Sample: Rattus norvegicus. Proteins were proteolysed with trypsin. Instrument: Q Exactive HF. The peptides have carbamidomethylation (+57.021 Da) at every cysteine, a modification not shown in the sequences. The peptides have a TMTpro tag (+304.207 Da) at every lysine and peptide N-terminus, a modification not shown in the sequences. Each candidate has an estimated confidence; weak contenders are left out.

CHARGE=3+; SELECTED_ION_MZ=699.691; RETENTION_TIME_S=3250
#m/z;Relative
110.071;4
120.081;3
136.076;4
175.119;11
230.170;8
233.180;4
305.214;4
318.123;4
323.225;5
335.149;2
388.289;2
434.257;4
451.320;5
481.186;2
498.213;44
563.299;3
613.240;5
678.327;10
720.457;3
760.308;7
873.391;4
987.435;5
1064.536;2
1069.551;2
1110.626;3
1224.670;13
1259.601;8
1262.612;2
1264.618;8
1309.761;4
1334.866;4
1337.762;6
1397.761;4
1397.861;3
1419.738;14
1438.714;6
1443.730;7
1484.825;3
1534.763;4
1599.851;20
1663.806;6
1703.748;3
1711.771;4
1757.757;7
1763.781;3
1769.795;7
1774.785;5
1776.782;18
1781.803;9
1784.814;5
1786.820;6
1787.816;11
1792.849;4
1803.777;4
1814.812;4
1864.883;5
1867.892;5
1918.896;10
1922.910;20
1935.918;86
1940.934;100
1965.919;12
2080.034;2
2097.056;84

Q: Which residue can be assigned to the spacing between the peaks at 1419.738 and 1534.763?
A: The gap amounts to 115.025; the matching residue is aspartate (D) at residue mass 115.027.

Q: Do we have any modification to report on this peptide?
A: No, none.

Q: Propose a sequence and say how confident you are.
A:
  EEDKNIFDYCR	almost certain

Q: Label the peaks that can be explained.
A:
175.119	y(1) +R
335.149	y(2) +C
498.213	y(3) +Y
613.240	y(4) +D
760.308	y(5) +F
873.391	y(6) +I
987.435	y(7) +N
1419.738	y(8) +K
1534.763	y(9) +D
1663.806	y(10) +E
434.257	b(1) +E
563.299	b(2) +E
678.327	b(3) +D
1110.626	b(4) +K
1224.670	b(5) +N
1337.762	b(6) +I
1484.825	b(7) +F
1599.851	b(8) +D
318.123	y(2)-17
481.186	y(3)-17
1309.761	a(6)
2097.056	precursor
120.081	immonium F
136.076	immonium Y
305.214	whole tag

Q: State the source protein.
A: Acyl-CoA-binding domain-containing protein 6 (Acbd6, Q5RJK8), residues 157 to 167.

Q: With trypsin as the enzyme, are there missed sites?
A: No cut occurred after K4, so the count is 1.

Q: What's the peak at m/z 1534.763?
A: The signal at m/z 1534.763 is annotated y(9): the last 9 residues (DKNIFDYCR), charge 1+.